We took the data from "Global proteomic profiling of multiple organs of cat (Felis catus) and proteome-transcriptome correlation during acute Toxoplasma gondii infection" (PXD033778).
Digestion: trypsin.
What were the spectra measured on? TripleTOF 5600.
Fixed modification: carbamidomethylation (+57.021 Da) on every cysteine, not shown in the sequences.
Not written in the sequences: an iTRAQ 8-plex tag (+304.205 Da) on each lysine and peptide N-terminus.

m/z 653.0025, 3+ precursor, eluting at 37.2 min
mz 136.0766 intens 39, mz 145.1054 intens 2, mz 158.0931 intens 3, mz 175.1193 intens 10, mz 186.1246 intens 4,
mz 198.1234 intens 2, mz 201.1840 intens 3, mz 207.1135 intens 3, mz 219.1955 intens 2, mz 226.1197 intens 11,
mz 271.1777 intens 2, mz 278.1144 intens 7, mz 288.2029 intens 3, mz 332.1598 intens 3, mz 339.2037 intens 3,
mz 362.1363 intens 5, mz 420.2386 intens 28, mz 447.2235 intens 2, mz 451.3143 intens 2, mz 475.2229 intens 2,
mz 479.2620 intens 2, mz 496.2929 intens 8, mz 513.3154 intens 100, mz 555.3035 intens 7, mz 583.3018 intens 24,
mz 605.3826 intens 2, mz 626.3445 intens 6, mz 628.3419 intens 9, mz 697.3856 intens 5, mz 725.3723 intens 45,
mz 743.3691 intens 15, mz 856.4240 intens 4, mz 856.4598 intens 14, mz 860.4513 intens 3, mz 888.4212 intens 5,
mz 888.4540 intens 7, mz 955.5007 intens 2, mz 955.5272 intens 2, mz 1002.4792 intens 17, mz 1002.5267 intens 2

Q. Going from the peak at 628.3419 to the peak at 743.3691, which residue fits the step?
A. The spacing comes out at 115.0272. That corresponds to aspartate (D), residue mass 115.0269.

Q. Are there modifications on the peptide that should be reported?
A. Nope.

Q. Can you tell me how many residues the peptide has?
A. Its length is 14 residues.

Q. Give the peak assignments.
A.
175.1193 → y(1) +R
288.2029 → y(2) +L
513.3154 → y(4) +PQ
628.3419 → y(5) +D
743.3691 → y(6) +D
856.4598 → y(7) +L
955.5272 → y(8) +V
420.2386 → b(1) +D
583.3018 → b(2) +Y
725.3723 → b(4) +AA
888.4540 → b(5) +Y
1002.4792 → b(6) +N
158.0931 → y(1)-NH3
271.1777 → y(2)-NH3
496.2929 → y(4)-NH3
555.3035 → a(2)
626.3445 → a(3)
697.3856 → a(4)
860.4513 → a(5)
198.1234 → internal PQ-CO
226.1197 → internal PQ
278.1144 → internal YN
339.2037 → internal PQL
136.0766 → immonium Y

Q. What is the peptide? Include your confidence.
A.
- DYAAYNVLDDPQLR - very high

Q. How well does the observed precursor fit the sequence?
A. Calculation gives m/z 653.0038, hence an error of -2.0 ppm.